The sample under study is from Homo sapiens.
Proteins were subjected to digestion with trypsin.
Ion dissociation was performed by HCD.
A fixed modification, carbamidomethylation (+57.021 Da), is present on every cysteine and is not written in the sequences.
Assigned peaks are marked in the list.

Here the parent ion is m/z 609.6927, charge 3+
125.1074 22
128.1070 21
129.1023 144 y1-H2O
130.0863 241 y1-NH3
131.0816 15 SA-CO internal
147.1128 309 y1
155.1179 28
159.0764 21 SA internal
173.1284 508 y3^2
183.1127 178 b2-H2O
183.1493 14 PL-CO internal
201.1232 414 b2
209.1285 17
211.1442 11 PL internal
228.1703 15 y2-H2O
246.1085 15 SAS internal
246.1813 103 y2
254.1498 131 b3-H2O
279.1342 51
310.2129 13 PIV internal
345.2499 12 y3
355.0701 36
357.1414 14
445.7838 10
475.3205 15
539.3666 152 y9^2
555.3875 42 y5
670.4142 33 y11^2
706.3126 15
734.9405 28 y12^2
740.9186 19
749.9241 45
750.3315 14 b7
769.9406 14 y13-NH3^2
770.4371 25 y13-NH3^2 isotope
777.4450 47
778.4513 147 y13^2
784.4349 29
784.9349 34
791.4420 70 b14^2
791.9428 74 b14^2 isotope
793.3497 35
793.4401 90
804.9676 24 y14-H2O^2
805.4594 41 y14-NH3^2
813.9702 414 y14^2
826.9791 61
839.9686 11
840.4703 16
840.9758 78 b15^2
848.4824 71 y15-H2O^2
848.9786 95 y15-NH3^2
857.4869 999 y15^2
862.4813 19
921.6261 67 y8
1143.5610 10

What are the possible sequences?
{"ISASEFDRPLRPIVVK": "confident, 99%"}